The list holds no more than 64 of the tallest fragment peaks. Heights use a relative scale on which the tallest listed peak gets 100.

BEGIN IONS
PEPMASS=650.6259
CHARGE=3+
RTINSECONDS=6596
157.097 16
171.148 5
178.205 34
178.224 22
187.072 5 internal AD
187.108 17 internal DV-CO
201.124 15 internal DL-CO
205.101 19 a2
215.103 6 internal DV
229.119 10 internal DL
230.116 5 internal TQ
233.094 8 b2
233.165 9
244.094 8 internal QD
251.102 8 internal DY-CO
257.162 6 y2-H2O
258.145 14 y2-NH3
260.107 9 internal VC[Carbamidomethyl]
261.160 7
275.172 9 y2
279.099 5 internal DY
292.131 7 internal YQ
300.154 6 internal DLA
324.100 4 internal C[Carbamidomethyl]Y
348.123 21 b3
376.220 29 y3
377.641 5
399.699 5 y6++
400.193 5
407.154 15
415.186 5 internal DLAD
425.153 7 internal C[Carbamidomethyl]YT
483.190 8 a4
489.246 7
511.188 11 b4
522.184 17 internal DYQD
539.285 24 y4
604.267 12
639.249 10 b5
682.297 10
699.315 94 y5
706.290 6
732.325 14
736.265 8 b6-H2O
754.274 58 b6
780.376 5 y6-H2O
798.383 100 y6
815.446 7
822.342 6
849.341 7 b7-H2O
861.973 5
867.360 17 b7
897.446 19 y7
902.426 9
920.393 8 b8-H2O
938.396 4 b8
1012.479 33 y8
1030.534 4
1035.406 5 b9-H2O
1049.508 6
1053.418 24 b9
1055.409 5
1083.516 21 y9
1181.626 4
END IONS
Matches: {"TMDYQDLADVVC[Carbamidomethyl]YTQK": "99%"}
Molecular formula: C83H128N20O30S2
Monoisotopic mass: 1948.8547 Da
Mass error: +0.6 ppm
Matched intensity: 77%
Backbone bonds with an ion: 13 of 15
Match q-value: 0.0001
Observed mass: 1948.856 Da

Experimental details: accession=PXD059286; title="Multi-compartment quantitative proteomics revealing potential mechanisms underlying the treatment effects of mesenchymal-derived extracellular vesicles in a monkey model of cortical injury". Biological source: Macaca mulatta. The sample: material: depleted plasma; health: cortical injury of primary motor cortex; time: 14 days after injury (before second infusion). Digestion: trypsin. The measurements used Orbitrap Fusion Lumos as the mass spectrometer and HCD for fragmentation.